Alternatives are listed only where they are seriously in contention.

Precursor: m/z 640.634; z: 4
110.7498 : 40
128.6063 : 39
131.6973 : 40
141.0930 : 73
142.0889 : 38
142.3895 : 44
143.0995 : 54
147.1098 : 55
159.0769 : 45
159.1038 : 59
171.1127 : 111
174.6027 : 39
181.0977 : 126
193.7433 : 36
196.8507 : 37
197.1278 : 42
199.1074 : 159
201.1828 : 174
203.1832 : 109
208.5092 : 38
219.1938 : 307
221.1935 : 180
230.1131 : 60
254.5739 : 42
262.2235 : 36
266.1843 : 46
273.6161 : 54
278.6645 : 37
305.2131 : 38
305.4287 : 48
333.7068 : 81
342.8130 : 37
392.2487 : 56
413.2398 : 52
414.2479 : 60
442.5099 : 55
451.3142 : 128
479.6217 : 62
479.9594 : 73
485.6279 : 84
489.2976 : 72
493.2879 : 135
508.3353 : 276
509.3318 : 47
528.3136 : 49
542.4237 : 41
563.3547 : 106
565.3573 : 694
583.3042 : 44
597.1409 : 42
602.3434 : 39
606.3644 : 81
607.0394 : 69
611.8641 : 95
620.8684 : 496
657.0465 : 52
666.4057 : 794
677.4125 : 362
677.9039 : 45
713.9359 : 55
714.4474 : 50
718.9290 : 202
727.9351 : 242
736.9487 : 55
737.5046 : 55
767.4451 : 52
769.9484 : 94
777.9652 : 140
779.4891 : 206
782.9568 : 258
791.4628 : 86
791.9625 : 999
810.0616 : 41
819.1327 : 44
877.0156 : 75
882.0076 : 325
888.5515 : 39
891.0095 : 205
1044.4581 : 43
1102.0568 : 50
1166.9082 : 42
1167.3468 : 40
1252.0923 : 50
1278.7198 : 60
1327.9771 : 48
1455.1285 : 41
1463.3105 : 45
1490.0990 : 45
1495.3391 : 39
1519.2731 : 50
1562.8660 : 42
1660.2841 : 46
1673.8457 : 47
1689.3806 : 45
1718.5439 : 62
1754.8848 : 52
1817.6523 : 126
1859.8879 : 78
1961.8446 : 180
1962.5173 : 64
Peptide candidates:
#1 [iTRAQ8plex]-STISK[iTRAQ8plex]DLTQPTITGGK[iTRAQ8plex] 0.99
Calculated monoisotopic mass: 2558.5047 Da
Bond coverage: 12 of 15
Observed mass: 2558.507 Da
Residues the ladder does not order: I3-K5, P10-T11
Assignments:
ion	m/z
int TG	159.0769
int PT-CO	171.1127
int PT-H2O	181.0977
int PT	199.1074
int TQ	230.1131
intact tag	305.2131
y4++	333.7068
b1	392.2487
int PTIT	413.2398
y1	451.3142
y7++	489.2976
b2	493.2879
y2	508.3353
y2 isotope	509.3318
b5++	563.3547
y3	565.3573
b6-H2O++	611.8641
b6++	620.8684
y4	666.4057
b7++	677.4125
b7++ isotope	677.9039
b8-H2O++	718.9290
b8++	727.9351
y5	779.4891
b9-H2O++	782.9568
b9++	791.9625
b11-H2O++	882.0076
b11++	891.0095

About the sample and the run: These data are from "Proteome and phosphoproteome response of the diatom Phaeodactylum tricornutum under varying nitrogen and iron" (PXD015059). This sample is of Phaeodactylum tricornutum origin. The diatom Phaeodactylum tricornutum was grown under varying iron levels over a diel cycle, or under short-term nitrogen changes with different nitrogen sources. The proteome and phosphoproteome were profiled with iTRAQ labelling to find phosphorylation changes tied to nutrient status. Sample details: material: cells; fraction: fraction 2. Instrument for these spectra: LTQ Orbitrap Velos.